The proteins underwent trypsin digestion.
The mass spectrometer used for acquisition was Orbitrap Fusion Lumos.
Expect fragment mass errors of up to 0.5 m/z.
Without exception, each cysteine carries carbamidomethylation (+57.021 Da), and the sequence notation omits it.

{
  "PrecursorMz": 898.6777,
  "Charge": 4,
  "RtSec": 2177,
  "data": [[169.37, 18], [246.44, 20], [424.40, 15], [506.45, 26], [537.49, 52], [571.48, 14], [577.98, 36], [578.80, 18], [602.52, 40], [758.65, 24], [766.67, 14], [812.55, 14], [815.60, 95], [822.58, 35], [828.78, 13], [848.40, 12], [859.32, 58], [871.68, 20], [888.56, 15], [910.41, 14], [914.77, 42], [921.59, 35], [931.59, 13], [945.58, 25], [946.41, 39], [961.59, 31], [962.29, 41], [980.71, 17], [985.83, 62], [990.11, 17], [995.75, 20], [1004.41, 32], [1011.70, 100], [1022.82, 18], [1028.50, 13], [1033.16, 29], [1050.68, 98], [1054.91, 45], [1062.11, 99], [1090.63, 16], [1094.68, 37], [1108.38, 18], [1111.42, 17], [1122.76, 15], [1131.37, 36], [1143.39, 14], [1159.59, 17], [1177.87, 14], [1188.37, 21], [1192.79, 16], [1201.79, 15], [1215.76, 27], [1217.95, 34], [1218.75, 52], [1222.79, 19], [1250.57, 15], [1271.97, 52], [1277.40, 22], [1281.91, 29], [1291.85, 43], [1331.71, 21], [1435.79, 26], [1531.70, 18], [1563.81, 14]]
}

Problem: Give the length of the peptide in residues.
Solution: A total of 35 residues.

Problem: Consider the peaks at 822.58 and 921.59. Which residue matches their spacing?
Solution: Peak-to-peak difference 99.01; matches valine (V), residue mass 99.07.

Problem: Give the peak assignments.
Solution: 246.44 [y2]; 424.40 [b4]; 506.45 [y11²⁺]; 537.49 [b5]; 602.52 [y6]; 758.65 [y8]; 815.60 [y9]; 822.58 [b8]; 848.40 [y25³⁺]; 914.77 [y10]; 921.59 [b9]; 945.58 [b27³⁺]; 946.41 [b18²⁺]; 985.83 [y20²⁺]; 1011.70 [y11]; 1050.68 [b10]; 1131.37 [y22²⁺]; 1201.79 [b12-NH3]; 1215.76 [y13]; 1217.95 [b23²⁺]; 1218.75 [b12]; 1271.97 [y25²⁺]; 1435.79 [y15]; 1563.81 [y16]

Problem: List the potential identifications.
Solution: NATHLPGMVEPALCMPDGHQGYGFPVGGVGAIDAR, near certain